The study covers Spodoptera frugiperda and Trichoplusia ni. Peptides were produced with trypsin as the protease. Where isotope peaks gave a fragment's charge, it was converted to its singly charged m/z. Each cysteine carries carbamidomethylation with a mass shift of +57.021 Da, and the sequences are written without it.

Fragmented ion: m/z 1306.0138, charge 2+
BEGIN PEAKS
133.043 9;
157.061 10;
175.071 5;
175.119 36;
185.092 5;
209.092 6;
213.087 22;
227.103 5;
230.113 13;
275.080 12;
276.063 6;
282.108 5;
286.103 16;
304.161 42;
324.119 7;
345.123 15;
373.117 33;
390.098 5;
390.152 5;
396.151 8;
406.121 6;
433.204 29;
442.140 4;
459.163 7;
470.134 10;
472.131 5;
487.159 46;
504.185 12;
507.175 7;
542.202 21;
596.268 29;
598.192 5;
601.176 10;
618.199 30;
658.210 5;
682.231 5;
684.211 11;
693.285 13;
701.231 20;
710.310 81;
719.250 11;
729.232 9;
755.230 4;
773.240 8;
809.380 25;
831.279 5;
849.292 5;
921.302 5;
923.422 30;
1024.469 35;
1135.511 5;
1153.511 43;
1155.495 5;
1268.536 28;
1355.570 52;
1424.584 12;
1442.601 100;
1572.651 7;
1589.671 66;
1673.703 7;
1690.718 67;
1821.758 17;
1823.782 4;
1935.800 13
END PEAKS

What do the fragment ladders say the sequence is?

At charge 2+, a precursor m/z of 1306.0138 gives a neutral mass of 2610.013 Da.

y ions read from the C-terminal end; the starting point is water plus a proton (19.018):
y1 175.119: +156.101 = R
y2 304.161: +129.042 = E
y3 433.204: +129.043 = E
y4 596.268: +163.064 = Y
y5 710.310: +114.042 = N
y6 809.380: +99.070 = V
y7 923.422: +114.042 = N
y8 1024.469: +101.047 = T
y9 1153.511: +129.042 = E
y10 1268.536: +115.025 = D
y11 1355.570: +87.034 = S
y12 1442.601: +87.031 = S
y13 1589.671: +147.070 = F
y14 1690.718: +101.047 = T
y15 1821.758: +131.040 = M
y16 1935.800: +114.042 = N
Remaining mass between the last y ion and MH+: 675.22 = residues left unassigned

b-ion series, N-terminus onward, starting at 1.007 (a proton):
b2 175.071: +174.064 = possibly S + S
b 921.302: +746.231 = residues left unassigned

From b 175.071, y 1935.800 and the neutral mass: 501.16 = residues left unassigned

That gives {174.064}{501.16}NMTFSSDETNVNYEER; these steps do not settle the rest.

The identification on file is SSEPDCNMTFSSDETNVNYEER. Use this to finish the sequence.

Gap 174.064 -> SS (174.064)
Gap 501.16 -> EPDC[Carbamidomethyl] (501.153)
The whole peptide comes to 2610.012 Da, against 2610.013 measured.

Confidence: 0.99
Peak assignments:
* 175.12 = y1
* 304.16 = y2
* 433.20 = y3
* 596.27 = y4
* 710.31 = y5
* 809.38 = y6
* 923.42 = y7
* 1024.47 = y8
* 1153.51 = y9
* 1268.54 = y10
* 1355.57 = y11
* 1442.60 = y12
* 1589.67 = y13
* 1690.72 = y14
* 1821.76 = y15
* 1935.80 = y16
* 175.07 = b2
* 921.30 = b8
* 693.29 = y5-NH3
* 1135.51 = y9-H2O
* 1424.58 = y12-H2O
* 1572.65 = y13-NH3
* 1673.70 = y14-NH3
* 157.06 = b2-H2O
* 286.10 = b3-H2O
* 658.21 = b6-H2O
* 773.24 = b7-NH3
* 185.09 = PD-CO internal
* 209.09 = EP-H2O internal
* 213.09 = PD internal
* 227.10 = EP internal
* 275.08 = CN internal
* 276.06 = DC internal
* 373.12 = PDC internal
* 406.12 = CNM internal
* 487.16 = PDCN internal
* 618.20 = PDCNM internal
* 719.25 = PDCNMT internal
* 133.04 = Imm-C(cam)